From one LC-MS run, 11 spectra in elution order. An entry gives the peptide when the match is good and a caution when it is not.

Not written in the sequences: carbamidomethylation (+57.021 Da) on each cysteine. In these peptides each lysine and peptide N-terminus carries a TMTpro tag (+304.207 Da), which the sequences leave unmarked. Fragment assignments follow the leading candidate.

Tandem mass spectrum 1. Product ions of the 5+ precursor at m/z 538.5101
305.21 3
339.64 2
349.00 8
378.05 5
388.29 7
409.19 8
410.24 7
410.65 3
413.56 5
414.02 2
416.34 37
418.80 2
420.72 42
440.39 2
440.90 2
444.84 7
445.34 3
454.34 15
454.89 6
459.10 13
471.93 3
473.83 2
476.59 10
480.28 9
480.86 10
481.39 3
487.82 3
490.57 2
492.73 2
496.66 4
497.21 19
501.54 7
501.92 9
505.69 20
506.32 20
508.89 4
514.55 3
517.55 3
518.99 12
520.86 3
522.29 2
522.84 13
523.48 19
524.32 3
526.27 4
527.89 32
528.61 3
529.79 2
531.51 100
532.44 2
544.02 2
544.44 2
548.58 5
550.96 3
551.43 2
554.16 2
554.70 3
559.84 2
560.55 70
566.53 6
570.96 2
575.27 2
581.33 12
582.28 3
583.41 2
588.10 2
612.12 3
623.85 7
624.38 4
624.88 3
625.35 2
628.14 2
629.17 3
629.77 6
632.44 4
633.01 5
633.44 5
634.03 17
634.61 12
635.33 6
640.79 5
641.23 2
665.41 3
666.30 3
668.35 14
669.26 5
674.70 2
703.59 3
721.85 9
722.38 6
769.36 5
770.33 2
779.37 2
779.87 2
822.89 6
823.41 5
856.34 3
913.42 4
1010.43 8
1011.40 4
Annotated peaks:
409.19	y3 +SFR
480.28	y4 +A
581.33	y5 +T
668.35	y6 +S
769.36	y7 +T
856.34	y8 +S
913.42	y9 +G
1010.43	y10 +P
505.69	y10(2+)
721.85	y11(2+) +K
454.34	b3(2+) +KVA
522.84	b4(2+) +H
497.21	y10-NH3(2+) or y10-H2O(2+)
582.28	y5 iso1
669.26	y6 iso1
770.33	y7 iso1
1011.40	y10 iso1
Candidate: KVAHSDKPGSTSTASFR, confident
Elemental formula: C99[13C]21H197N27[15N]6O35; Backbone bonds with an ion: 11 of 16; Protein match: Vesicle-associated membrane protein-associated protein A (VAPA, Q9P0L0)

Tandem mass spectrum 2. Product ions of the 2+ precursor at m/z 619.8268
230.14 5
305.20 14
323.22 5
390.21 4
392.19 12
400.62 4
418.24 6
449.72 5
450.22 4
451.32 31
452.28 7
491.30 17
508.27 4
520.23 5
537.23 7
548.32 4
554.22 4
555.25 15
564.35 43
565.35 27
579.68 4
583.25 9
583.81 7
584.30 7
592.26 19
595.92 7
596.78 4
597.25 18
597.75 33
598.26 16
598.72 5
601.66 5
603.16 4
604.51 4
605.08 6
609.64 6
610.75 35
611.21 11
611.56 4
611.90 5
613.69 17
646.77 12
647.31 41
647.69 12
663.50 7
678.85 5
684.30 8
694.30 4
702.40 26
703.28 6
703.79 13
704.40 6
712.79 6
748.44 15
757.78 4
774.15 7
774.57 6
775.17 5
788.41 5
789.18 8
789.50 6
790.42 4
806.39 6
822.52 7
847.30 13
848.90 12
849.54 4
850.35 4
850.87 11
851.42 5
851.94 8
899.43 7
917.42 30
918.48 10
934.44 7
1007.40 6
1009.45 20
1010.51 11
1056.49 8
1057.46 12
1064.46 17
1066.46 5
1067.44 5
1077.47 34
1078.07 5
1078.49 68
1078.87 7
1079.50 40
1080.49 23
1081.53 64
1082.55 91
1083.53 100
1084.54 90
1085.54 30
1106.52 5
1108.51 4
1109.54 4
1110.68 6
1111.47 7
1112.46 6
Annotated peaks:
450.22	y3 +QFR
847.30	y6 +YFS
392.19	b1 +S
555.25	b2 +Y
702.40	b3 +F
789.50	b4 +S
917.42	b5 +Q
1064.46	b6 +F
305.20	y2-NH3
520.23	y4-NH3
899.43	b5-H2O
610.75	parent-H2O(2+)
703.28	b3 iso1
790.42	b4 iso1
918.48	b5 iso1
Candidate: SYFSQFR, probable
Elemental formula: C52[13C]7H84N12[15N]2O15; Backbone bonds with an ion: 6 of 6

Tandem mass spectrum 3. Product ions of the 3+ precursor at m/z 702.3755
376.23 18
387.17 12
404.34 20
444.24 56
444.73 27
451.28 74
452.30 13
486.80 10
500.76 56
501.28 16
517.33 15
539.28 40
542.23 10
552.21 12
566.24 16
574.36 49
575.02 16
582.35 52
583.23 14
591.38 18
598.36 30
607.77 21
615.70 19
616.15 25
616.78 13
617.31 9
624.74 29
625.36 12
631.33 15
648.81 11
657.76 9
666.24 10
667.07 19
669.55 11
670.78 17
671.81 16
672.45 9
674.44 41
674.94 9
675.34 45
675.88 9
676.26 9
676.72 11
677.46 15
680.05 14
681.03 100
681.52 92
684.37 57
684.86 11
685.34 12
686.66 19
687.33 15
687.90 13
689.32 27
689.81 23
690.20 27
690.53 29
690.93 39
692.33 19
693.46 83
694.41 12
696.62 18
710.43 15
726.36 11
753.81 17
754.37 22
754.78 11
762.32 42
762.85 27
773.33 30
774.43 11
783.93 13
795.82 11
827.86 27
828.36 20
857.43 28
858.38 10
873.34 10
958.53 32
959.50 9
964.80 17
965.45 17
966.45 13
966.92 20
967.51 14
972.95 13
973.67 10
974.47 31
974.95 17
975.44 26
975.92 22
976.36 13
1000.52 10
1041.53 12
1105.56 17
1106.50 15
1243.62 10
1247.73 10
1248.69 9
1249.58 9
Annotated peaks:
451.28	y1 +K
582.35	y2 +M
710.43	y3 +Q
857.43	y4 +F
958.53	y5 +T
1105.56	y6 +M(+15.99)
667.07	y8(2+) +NL
783.93	y10(2+) +PH
376.23	b1 +A
539.28	b2 +Y
773.33	b4 +PH
387.17	b4(2+)
444.24	b5(2+) +N
1000.52	b6 +L
500.76	b6(2+)
574.36	b7(2+) +M(+15.99)
762.32	b10(2+) +TFQ
827.86	b11(2+) +M
692.33	y3-H2O
452.30	y1 iso1
583.23	y2 iso1
774.43	b4 iso1
858.38	y4 iso1
959.50	y5 iso1
1106.50	y6 iso1
Candidate: AYPHNLM(+15.99)TFQMK, confident
Elemental formula: C83[13C]14H151N19[15N]4O24S2; Backbone bonds with an ion: 10 of 11; Protein match: Translocating chain-associated membrane protein 1 (TRAM1, Q15629)

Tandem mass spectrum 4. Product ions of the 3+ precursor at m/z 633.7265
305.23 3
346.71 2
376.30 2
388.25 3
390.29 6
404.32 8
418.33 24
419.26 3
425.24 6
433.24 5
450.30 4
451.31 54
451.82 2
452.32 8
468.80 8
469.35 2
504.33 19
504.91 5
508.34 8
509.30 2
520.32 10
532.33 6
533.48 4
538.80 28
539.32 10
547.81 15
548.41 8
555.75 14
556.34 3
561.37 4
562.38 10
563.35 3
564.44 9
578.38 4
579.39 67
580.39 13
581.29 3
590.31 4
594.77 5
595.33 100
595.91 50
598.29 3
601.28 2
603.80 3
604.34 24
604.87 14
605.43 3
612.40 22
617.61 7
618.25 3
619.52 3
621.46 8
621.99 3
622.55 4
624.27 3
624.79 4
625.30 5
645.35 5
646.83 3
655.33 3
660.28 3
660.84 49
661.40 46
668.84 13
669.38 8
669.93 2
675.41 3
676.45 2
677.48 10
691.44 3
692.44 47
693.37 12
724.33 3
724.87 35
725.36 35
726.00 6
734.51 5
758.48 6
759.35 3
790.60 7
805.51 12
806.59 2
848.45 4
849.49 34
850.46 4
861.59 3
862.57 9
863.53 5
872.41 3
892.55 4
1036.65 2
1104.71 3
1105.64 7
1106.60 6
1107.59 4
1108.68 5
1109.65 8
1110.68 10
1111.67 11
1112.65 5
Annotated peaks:
451.31	y1 +K
579.39	y2 +Q
692.44	y3 +I
805.51	y4 +L
892.55	y5 +S
669.38	b3 +HIN
468.80	b6(2+) +PVA
504.33	b7(2+) +A
547.81	b8(2+) +S
604.34	b9(2+) +L
660.84	b10(2+) +I
725.36	b11(2+) +Q
561.37	y2-H2O
562.38	y2-NH3
675.41	y3-NH3
848.45	b5-NH3
538.80	b8-H2O(2+)
595.33	b9-H2O(2+)
563.35	y2-NH3 iso1
580.39	y2 iso1
693.37	y3 iso1
806.59	y4 iso1
Candidate: HINPVAASLIQK, likely; or TRIGFQSLIQK, unlikely

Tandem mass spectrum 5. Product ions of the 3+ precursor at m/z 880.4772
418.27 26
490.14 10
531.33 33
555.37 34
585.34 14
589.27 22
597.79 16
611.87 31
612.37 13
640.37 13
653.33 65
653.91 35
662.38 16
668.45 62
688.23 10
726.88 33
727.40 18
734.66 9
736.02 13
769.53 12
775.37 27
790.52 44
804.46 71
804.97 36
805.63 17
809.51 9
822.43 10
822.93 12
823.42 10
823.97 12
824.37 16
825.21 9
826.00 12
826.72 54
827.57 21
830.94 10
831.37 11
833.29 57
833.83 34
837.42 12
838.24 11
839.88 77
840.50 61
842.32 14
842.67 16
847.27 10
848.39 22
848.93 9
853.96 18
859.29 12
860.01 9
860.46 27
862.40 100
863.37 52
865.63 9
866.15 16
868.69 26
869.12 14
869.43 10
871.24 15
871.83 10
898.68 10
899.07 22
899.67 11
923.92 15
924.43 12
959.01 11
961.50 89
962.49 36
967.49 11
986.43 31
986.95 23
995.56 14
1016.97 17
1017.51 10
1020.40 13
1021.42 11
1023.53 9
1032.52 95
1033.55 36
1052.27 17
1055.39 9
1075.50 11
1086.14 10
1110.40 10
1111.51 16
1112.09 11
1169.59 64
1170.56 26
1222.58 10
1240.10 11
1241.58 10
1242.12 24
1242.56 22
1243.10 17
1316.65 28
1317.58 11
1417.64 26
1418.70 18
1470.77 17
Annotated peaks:
490.14	y4
589.27	y5 +V
688.23	y6 +V
775.37	y7 +S
862.40	y8 +S
961.50	y9 +V
1032.52	y10 +A
1169.59	y11 +H
585.34	y11(2+)
1316.65	y12 +F
1417.64	y13 +T
822.93	y15(2+) +NI
986.43	y18(2+) +PTE
1111.51	y20(2+) +IH
418.27	b1 +L
531.33	b2 +I
668.45	b3 +H
995.56	b6 +PTE
555.37	b7(2+) +N
611.87	b8(2+) +I
662.38	b9(2+) +T
1470.77	b10 +F
736.02	b10(2+)
804.46	b11(2+) +H
839.88	b12(2+) +A
1075.50	b17(2+)
726.88	b10-H2O(2+)
863.37	y8 iso1
962.49	y9 iso1
1033.55	y10 iso1
1170.56	y11 iso1
1317.58	y12 iso1
1418.70	y13 iso1
Candidate: LIHPTENITFHAVSSVVNNSR, confident
Elemental formula: C110[13C]7H188N32[15N]2O35; Backbone bonds with an ion: 15 of 20; Protein match: Abasic site processing protein HMCES (HMCES, Q96FZ2)

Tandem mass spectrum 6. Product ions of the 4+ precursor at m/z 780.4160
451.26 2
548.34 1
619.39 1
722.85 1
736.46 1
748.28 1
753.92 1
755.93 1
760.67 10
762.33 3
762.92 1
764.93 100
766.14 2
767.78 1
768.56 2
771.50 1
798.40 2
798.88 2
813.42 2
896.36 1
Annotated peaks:
762.33	y14(2+)
Candidate: FTSQQGPIKPVSPNSSPFGTDYR, possible

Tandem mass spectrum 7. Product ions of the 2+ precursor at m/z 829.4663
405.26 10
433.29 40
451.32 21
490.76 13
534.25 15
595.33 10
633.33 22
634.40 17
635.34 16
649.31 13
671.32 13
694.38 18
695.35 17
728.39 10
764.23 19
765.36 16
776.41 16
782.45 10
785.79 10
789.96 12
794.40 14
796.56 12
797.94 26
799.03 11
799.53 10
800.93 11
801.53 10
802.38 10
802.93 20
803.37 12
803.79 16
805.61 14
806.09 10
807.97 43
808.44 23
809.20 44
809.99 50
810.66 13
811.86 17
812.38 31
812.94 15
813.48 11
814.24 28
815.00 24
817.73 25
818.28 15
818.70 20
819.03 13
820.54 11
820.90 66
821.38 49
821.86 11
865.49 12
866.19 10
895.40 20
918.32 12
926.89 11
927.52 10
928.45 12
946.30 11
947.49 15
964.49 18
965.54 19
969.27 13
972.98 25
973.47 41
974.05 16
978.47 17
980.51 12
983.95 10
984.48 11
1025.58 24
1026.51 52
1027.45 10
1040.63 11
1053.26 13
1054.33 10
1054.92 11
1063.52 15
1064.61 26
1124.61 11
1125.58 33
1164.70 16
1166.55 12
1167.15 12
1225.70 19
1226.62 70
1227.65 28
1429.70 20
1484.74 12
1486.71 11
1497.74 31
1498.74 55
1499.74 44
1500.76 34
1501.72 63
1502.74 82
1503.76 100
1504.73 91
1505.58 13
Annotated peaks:
595.33	y5
694.38	y6 +V
1025.58	y9 +MTV
1124.61	y10 +V
1225.70	y11 +T
433.29	b1 +Q
534.25	b2 +T
633.33	b3 +V
764.23	b4 +M
865.49	b5 +T
964.49	b6 +V
1063.52	b7 +V
1226.62	b8 +Y
947.49	b6-NH3
405.26	a1
820.90	parent-H2O(2+)
821.38	parent-NH3(2+)
1227.65	b8 iso1
Candidate: QTVMTVVYGVTR, probable
Elemental formula: C67[13C]7H125N17[15N]2O21S; Backbone bonds with an ion: 8 of 11; Protein match: DNA-directed RNA polymerase, mitochondrial (POLRMT, O00411)

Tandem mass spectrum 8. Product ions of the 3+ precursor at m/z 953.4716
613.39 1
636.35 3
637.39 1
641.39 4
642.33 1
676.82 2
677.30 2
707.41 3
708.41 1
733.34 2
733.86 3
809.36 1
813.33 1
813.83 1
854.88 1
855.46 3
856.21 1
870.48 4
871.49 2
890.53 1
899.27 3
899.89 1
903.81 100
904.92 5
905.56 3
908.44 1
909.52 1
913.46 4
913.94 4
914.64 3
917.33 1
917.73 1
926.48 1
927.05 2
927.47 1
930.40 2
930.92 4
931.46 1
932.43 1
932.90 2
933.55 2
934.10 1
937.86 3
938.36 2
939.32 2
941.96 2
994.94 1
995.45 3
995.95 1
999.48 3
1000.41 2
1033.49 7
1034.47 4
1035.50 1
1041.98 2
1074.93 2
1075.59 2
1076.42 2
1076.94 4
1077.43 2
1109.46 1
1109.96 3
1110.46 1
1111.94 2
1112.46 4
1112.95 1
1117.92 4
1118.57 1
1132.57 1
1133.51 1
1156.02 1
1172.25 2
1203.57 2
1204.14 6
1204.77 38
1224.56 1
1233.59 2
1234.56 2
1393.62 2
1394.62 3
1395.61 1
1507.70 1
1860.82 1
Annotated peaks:
636.35	y5
707.41	y6 +A
870.48	y7 +Y
1033.49	y8 +Y
1233.59	y10 +TV
1393.62	y11 +C
930.92	y16(2+)
641.39	b3 +HAQ
999.48	b6 +PTC
733.86	b11(2+)
913.94	b14(2+) +CTV
995.45	b15(2+) +Y
637.39	y5 iso1
642.33	b3 iso1
708.41	y6 iso1
871.49	y7 iso1
1000.41	b6 iso1
1034.47	y8 iso1
1234.56	y10 iso1
Candidate: HAQPTCPGAQLCTVYYASLNFR, probable
Elemental formula: C120[13C]7H193N33[15N]2O36S2; Backbone bonds with an ion: 8 of 21; Protein match: Fatty acid synthase (FASN, P49327)

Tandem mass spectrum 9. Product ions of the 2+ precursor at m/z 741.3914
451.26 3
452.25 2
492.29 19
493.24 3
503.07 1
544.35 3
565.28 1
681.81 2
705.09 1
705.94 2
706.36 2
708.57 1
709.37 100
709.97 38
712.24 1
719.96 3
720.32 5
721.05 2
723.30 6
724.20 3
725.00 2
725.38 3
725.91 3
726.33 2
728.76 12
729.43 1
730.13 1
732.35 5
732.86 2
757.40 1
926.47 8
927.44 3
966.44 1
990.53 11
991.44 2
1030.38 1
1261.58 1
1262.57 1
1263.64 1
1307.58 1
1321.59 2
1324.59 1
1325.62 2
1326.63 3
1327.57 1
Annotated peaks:
492.29	y4
990.53	b5
732.35	parent-H2O(2+)
493.24	y4 iso1
991.44	b5 iso1
Candidate: FLM(+15.99)YDLGFR, probable
Elemental formula: C64[13C]7H105N13[15N]2O17S; Backbone bonds with an ion: 1 of 8; Protein match: TBC1 domain family member 4 (TBC1D4, O60343)

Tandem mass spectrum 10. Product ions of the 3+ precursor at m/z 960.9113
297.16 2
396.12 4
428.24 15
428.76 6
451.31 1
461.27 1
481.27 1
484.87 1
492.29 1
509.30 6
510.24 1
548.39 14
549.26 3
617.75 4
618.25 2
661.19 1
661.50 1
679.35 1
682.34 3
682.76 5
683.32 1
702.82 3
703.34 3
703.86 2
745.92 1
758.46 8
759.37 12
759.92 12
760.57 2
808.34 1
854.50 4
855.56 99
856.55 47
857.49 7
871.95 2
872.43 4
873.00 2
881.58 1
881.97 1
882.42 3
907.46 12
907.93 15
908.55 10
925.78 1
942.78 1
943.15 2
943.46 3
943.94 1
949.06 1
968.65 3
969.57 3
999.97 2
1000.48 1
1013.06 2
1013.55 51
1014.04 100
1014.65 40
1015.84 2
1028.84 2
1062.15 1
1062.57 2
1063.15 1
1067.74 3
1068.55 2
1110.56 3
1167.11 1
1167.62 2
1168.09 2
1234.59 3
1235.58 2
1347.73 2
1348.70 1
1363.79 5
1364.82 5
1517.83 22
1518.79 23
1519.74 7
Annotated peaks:
548.39	y2 +PK
758.46	y4 +PL
855.56	y5 +P
428.24	y5(2+)
968.65	y6 +L
1067.74	y7 +V
1363.79	y10 +PQA
682.34	y10(2+)
1234.59	b8
617.75	b8(2+)
703.34	b10(2+) +LG
1517.83	b11 +I
759.37	b11(2+)
871.95	b13(2+) +PQ
907.93	b14(2+) +A
1014.04	b16(2+) +VL
1062.57	b17(2+) +P
1110.56	b18(2+) +P
1167.62	b19(2+) +L
854.50	b5-NH3
549.26	y2 iso1
856.55	y5 iso1
1068.55	y7 iso1
1235.58	b8 iso1
1364.82	y10 iso1
1518.79	b11 iso1
Candidate: RPLEATFDLGIPQAVLPPLPK, confident
Elemental formula: C123[13C]14H224N28[15N]4O34; Backbone bonds with an ion: 10 of 20; Protein match: Muscleblind-like protein 1 (MBNL1, Q9NR56)

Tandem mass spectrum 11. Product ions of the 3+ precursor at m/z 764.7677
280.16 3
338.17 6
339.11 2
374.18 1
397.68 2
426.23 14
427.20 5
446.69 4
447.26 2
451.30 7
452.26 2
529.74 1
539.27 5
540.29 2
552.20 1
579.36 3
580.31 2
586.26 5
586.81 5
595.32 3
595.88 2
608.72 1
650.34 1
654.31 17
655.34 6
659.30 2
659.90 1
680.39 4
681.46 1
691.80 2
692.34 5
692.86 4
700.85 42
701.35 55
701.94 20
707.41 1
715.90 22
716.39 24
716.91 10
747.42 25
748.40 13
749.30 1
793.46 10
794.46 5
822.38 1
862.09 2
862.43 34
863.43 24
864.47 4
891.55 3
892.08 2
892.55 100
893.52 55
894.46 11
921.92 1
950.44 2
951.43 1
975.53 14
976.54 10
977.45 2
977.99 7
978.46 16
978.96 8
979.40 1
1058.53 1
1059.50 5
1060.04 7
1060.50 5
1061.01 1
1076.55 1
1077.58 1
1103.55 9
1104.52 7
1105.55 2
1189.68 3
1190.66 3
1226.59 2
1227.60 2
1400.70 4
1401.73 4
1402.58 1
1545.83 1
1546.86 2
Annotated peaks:
338.17	y2 +YR
451.30	y3 +I
579.36	y4 +Q
747.42	y6 +PA
862.43	y7 +D
975.53	y8 +L
1103.55	y9 +Q
1400.70	y12 +PSL
701.35	y12(2+)
680.39	b3 +FLD
793.46	b4 +L
892.55	b5 +V
1189.68	b8 +PSL
595.32	b8(2+)
716.39	b10(2+) +QL
978.46	b15(2+)
1059.50	b16(2+) +Y
586.26	b8-H2O(2+)
681.46	b3 iso1
748.40	y6 iso1
794.46	b4 iso1
863.43	y7 iso1
893.52	b5 iso1
976.54	y8 iso1
1104.52	y9 iso1
1190.66	b8 iso1
1401.73	y12 iso1
Candidate: FLDLVPSLQLDPAQIYR, confident
Elemental formula: C101[13C]7H171N23[15N]2O29; Backbone bonds with an ion: 11 of 16

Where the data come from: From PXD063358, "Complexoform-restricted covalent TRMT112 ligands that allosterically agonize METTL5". The specimen is from Homo sapiens. Experimental condition: strain: Ramos; material: cells; extract: streptavidin enrichment of probe-labelled proteins (protein-directed ABPP); method: TMT multiplex, MS3, Orbitrap; multiplexed conditions: DMSO or competitors FWG-1A, FWG-1B, FWG-2A, FWG-2B (50 µM, 3 h) followed by alkyne probes FWG-3A, FWG-3B, FWG-4A, FWG-4B (10 µM, 1 h); fraction: 10. The digestion used trypsin. Precursor fragmentation: CID. Fragment m/z values are accurate only to about 0.5.